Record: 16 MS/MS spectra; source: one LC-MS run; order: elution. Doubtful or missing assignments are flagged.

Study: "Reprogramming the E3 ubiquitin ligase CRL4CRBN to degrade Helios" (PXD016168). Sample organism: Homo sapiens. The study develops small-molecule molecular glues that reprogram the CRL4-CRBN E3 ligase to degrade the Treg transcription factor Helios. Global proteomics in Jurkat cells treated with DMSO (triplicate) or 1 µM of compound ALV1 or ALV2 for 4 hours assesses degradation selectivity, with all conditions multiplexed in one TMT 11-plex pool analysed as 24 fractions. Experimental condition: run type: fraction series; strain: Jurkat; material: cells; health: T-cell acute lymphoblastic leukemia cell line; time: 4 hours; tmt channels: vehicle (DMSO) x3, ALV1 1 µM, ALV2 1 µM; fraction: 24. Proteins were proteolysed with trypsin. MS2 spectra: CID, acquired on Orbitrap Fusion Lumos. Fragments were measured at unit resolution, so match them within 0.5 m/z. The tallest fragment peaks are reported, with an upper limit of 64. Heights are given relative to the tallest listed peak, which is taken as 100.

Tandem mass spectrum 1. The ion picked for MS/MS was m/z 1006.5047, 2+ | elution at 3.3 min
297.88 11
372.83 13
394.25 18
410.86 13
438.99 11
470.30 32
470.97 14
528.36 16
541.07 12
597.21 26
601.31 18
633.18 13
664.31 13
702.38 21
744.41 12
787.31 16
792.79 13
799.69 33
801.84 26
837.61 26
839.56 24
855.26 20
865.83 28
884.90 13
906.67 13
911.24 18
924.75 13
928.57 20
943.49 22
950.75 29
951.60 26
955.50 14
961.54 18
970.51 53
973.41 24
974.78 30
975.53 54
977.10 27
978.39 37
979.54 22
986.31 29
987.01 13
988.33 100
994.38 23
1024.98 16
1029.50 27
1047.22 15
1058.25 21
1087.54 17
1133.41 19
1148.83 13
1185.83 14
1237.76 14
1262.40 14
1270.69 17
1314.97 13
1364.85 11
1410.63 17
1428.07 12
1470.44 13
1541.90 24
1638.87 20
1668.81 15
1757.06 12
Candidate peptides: none found
Measured neutral mass: 2010.995 Da

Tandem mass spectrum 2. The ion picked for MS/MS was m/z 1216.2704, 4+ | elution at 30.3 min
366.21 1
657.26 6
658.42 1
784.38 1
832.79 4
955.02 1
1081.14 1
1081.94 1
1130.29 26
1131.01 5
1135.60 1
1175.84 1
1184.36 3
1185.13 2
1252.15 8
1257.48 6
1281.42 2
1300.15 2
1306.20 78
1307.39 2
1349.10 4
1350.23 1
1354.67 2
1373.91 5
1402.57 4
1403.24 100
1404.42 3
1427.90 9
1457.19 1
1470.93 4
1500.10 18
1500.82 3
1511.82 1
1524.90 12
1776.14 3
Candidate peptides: no peptide assigned
Measured neutral mass: 4861.052 Da

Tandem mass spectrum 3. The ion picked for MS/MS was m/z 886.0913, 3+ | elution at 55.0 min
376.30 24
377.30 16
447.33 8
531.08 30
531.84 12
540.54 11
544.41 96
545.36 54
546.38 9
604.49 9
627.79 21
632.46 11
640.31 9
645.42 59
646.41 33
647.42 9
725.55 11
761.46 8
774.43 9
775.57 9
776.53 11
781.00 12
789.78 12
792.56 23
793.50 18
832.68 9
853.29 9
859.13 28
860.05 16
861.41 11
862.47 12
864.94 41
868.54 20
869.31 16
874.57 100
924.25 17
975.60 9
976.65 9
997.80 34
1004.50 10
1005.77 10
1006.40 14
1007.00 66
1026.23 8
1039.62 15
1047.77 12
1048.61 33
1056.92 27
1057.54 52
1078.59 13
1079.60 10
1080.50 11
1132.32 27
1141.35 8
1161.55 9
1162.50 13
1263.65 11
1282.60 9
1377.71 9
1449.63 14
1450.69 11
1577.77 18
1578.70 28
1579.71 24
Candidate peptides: not identified
Measured neutral mass: 2655.252 Da

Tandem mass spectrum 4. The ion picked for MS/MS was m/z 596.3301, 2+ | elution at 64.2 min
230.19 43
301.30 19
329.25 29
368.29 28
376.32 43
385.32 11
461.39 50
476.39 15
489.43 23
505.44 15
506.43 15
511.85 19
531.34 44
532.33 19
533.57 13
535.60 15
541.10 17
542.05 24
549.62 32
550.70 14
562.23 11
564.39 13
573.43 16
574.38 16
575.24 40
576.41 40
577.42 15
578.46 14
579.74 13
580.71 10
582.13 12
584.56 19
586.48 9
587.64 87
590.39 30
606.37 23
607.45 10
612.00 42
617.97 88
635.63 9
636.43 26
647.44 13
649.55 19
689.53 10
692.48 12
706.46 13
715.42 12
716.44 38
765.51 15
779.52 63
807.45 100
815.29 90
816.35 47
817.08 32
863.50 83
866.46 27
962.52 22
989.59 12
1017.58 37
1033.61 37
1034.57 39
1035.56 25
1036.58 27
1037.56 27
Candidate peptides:
  [TMT6plex]-VFNGC[Carbamidomethyl]PLR, probability 0.85
Elemental formula: C50[13C]4H87N14[15N]O13S
Intensity explained: 28%
Organism: Homo sapiens
Measured neutral mass: 1190.646 Da
Interpreted peaks:
- 301.30: a1
- 329.25: b1
- 368.29: y3-NH3
- 385.32: y3
- 476.39: b2
- 573.43: b3-NH3
- 587.64: parent-H2O^2+
- 590.39: b3
- 647.44: b4
- 716.44: y6
- 807.45: b5
- 863.50: y7
- 989.59: a7
- 1017.58: b7

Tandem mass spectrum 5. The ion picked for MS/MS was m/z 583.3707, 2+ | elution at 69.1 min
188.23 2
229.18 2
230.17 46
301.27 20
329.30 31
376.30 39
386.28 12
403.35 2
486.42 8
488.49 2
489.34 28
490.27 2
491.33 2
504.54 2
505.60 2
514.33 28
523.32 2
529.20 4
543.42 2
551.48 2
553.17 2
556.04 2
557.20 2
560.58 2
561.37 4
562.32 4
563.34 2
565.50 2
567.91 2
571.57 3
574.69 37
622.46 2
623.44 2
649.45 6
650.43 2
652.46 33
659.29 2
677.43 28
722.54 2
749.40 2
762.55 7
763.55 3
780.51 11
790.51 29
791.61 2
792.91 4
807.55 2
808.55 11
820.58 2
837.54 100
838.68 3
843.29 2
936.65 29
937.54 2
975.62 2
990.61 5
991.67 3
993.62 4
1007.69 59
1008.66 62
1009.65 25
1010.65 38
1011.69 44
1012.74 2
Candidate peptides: no peptide assigned
Measured neutral mass: 1164.727 Da

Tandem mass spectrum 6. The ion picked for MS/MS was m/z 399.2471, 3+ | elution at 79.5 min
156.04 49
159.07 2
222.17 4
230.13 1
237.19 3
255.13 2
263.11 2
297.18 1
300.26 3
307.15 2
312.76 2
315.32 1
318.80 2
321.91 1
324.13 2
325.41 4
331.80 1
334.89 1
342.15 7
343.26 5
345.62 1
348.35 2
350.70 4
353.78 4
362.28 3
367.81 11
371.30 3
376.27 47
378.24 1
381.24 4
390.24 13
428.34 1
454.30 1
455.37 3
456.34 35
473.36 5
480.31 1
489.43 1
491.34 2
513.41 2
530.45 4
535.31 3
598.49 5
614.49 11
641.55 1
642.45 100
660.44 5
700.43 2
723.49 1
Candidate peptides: unassigned
Measured neutral mass: 1194.719 Da

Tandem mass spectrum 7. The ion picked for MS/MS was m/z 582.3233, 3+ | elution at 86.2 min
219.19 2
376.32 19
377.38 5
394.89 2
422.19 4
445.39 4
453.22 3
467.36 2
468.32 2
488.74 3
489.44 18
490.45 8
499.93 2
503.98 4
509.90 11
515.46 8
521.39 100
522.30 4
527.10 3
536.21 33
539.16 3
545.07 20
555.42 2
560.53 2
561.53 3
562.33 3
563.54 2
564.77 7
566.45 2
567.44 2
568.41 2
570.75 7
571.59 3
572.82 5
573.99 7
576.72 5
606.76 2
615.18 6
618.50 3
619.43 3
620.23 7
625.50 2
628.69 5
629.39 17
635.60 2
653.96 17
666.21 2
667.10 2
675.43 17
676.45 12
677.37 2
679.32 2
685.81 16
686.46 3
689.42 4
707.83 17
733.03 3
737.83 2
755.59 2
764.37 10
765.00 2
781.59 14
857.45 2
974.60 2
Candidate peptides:
  [TMT6plex]-AAAMTPPEEELK[TMT6plex], probability 0.90
Elemental formula: C71[13C]8H131N15[15N]2O24S
Intensity explained: 24%
Organism: Homo sapiens
Measured neutral mass: 1743.948 Da
Interpreted peaks:
- 376.32: y1
- 377.38: y1 iso1
- 489.44: y2
- 490.45: y2 iso1
- 536.21: y7^2+
- 618.50: y3
- 675.43: b5
- 685.81: b11^2+

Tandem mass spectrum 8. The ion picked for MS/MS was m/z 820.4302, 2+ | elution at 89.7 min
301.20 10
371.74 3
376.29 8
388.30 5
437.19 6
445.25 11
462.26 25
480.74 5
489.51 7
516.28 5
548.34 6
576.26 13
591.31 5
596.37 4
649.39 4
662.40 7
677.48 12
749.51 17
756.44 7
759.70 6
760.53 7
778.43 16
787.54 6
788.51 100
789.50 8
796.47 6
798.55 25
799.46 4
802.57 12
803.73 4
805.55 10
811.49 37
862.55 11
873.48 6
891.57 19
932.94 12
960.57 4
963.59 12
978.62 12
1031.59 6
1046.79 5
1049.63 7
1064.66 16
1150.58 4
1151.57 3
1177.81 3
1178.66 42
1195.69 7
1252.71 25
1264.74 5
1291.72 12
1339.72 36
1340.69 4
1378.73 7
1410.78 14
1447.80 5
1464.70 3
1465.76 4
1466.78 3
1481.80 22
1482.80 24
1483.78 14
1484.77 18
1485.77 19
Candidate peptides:
  [TMT6plex]-ASGMTTLSAELSSR, probability 0.99
Elemental formula: C64[13C]4H119N18[15N]O25S
Intensity explained: 53%
Organism: Homo sapiens
Measured neutral mass: 1638.846 Da
Interpreted peaks:
- 301.20: b1
- 388.30: b2
- 445.25: b3
- 462.26: y4
- 548.34: a4
- 576.26: b4
- 591.31: y5
- 649.39: a5
- 662.40: y6
- 677.48: b5
- 749.51: y7
- 760.53: b6-H2O
- 778.43: b6
- 811.49: parent-H2O^2+
- 862.55: y8
- 873.48: b7-H2O
- 891.57: b7
- 960.57: b8-H2O
- 963.59: y9
- 978.62: b8
- 1031.59: b9-H2O
- 1049.63: b9
- 1064.66: y10
- 1150.58: a10
- 1178.66: b10
- 1195.69: y11
- 1252.71: y12
- 1291.72: b11
- 1339.72: y13
- 1340.69: y13 iso1
- 1378.73: b12
- 1447.80: b13-H2O
- 1465.76: b13
- 1466.78: b13 iso1

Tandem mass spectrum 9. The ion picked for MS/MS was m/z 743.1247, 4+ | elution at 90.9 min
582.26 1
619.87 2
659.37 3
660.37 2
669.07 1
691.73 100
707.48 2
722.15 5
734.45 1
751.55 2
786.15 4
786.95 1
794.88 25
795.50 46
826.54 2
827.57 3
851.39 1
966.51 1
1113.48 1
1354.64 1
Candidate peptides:
  [TMT6plex]-RIPVSQPGMADPHQLFDDTSSAQSR, probability 0.90
Elemental formula: C123[13C]4H202N37[15N]O42S
Intensity explained: 63%
Organism: Homo sapiens
Measured neutral mass: 2968.470 Da
Interpreted peaks:
- 691.73: b11^2+
- 707.48: b17^3+
- 794.88: y14^2+
- 1354.64: y12

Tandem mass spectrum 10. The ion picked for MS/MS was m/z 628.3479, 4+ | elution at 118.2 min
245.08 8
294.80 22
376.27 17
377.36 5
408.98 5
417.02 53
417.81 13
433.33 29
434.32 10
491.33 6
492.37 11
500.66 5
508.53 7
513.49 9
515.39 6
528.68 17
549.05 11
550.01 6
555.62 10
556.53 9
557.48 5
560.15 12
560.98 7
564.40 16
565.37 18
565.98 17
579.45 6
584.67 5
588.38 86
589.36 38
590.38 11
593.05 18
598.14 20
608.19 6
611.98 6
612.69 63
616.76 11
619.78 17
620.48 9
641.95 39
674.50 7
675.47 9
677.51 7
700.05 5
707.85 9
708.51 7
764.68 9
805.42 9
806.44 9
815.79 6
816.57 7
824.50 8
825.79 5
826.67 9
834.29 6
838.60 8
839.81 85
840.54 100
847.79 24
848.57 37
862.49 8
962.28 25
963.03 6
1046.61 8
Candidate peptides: none found
Measured neutral mass: 2509.362 Da

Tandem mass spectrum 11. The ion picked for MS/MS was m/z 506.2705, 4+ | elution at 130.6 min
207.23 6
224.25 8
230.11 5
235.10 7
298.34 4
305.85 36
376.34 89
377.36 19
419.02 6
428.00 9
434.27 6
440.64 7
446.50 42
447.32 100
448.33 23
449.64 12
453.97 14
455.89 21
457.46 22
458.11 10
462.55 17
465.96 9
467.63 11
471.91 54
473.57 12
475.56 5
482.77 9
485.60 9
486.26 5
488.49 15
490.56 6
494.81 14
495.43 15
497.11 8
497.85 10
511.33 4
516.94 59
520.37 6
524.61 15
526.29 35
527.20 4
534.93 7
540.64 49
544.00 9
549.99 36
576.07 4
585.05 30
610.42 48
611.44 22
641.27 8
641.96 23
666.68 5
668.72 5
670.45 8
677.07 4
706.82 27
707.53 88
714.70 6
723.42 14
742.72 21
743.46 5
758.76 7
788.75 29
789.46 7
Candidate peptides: unknown
Measured neutral mass: 2021.053 Da

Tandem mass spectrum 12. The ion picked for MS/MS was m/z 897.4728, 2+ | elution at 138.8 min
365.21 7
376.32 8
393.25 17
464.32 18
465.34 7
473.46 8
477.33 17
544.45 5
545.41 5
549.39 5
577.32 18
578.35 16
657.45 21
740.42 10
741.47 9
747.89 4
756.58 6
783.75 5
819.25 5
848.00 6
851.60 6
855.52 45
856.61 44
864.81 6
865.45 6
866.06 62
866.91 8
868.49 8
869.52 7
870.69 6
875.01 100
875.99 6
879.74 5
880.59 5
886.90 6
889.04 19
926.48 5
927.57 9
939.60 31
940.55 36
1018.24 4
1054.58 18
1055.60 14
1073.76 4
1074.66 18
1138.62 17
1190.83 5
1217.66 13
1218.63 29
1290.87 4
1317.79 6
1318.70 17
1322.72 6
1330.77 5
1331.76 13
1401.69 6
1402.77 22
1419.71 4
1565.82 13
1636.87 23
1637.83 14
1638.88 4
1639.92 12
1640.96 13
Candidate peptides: unassigned
Measured neutral mass: 1792.931 Da

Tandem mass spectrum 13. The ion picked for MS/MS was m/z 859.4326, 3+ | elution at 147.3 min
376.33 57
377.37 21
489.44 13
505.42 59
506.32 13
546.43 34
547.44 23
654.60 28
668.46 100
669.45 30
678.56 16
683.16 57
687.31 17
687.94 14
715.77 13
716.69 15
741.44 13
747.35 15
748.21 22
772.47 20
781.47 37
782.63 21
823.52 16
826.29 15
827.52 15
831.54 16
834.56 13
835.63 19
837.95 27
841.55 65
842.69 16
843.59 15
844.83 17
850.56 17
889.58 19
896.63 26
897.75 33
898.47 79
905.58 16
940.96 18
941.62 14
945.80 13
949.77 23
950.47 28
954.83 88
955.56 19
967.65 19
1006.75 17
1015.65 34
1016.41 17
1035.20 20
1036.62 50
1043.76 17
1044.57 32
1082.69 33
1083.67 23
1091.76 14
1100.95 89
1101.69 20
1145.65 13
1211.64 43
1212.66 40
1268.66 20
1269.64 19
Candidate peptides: unidentified
Measured neutral mass: 2575.276 Da

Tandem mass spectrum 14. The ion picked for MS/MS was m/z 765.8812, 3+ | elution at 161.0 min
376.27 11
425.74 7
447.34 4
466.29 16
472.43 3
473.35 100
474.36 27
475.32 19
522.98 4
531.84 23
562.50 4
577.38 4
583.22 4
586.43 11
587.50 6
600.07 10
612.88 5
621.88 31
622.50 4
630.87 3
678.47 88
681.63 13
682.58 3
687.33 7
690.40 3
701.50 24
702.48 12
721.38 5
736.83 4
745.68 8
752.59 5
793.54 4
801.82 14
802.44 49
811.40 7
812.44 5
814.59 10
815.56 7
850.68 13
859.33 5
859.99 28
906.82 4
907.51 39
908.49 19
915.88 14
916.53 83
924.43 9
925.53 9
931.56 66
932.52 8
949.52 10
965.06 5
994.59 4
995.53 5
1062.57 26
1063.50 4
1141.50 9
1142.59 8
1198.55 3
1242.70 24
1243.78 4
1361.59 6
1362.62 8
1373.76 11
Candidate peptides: no confident match
Measured neutral mass: 2294.622 Da

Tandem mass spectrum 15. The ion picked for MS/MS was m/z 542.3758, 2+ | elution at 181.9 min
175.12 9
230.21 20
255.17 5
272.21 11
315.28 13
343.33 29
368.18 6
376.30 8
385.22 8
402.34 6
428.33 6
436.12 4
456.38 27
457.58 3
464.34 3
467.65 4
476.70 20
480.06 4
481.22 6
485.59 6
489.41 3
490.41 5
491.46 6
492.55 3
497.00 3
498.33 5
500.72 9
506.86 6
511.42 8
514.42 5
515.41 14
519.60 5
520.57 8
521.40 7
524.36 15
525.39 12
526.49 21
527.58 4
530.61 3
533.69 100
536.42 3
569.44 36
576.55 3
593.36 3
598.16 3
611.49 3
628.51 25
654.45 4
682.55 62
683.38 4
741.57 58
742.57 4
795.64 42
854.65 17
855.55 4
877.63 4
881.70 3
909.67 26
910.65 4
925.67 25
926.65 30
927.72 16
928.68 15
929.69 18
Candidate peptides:
  [TMT6plex]-ILLLLNR, probability 0.85
Elemental formula: C48[13C]4H95N12[15N]O11
Intensity explained: 58%
Measured neutral mass: 1082.737 Da
Interpreted peaks:
- 175.12: y1
- 272.21: y2-NH3
- 315.28: a1
- 343.33: b1
- 385.22: y3-NH3
- 402.34: y3
- 428.33: a2
- 456.38: b2
- 457.58: b2 iso1
- 498.33: y4-NH3
- 515.41: y4
- 533.69: parent-H2O^2+
- 569.44: b3
- 611.49: y5-NH3
- 628.51: y5
- 682.55: b4
- 683.38: b4 iso1
- 741.57: y6
- 742.57: y6 iso1
- 795.64: b5
- 881.70: a6
- 909.67: b6
- 910.65: b6 iso1

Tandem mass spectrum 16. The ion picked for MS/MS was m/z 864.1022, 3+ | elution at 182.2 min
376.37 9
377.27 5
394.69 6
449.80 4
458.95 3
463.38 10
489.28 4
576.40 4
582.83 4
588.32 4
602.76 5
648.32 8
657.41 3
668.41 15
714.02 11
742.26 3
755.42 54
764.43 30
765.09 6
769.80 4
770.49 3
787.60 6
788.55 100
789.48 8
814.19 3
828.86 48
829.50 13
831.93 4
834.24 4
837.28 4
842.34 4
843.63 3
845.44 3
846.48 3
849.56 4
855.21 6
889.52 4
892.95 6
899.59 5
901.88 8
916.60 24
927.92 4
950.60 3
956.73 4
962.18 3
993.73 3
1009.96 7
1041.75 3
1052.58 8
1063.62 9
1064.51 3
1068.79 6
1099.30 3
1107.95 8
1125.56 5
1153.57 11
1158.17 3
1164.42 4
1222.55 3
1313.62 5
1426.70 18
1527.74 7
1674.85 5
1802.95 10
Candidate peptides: unknown
Measured neutral mass: 2589.285 Da